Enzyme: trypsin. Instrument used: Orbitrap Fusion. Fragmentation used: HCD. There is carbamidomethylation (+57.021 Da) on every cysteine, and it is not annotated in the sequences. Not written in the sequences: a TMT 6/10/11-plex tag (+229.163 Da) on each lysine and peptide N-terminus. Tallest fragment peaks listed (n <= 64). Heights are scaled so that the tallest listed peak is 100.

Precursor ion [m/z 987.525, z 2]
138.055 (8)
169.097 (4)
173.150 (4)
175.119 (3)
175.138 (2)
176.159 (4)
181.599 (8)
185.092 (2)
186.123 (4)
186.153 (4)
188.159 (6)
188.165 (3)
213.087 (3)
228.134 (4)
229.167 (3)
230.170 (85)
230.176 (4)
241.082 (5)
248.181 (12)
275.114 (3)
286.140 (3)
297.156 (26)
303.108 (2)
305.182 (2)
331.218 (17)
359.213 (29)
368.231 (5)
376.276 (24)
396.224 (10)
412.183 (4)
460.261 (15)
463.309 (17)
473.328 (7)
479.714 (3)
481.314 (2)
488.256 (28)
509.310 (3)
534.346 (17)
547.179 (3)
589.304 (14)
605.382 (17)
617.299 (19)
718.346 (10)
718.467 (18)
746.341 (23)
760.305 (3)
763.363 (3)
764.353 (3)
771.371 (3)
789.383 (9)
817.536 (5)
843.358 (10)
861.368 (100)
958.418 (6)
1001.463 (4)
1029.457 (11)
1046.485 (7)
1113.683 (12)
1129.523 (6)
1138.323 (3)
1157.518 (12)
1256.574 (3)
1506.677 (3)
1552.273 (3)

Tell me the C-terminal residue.
K (lysine).

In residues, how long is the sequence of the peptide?
14 residues.

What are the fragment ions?
376.28	y1 +K
463.31	y2 +S
534.35	y3 +A
605.38	y4 +A
718.47	y5 +L
817.54	y6 +V
1113.68	y9 +PAQ
359.21	b1 +E
488.26	b2 +E
617.30	b3 +E
746.34	b4 +E
861.37	b5 +D
958.42	b6 +P
1029.46	b7 +A
1157.52	b8 +Q
1256.57	b9 +V
843.36	b5-18
331.22	a1
460.26	a2
589.30	a3
718.35	a4
1001.46	a7
1129.52	a8
169.10	int(PA)
185.09	int(DP-28)
213.09	int(DP)
228.13	int(QV)
297.16	int(PAQ)
396.22	int(PAQV)
412.18	int(DPAQ)
509.31	int(PAQVL)
230.17	tag ion

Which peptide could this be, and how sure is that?
EEEEDPAQVLAASK
Estimated confidence: 0.99
Other possibilities: nothing close

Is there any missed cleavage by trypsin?
No, none.

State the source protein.
Ubiquitin carboxyl-terminal hydrolase (Mindy2, A0ABK0M6W4), residues 197 to 210 (shared; other genes: 1).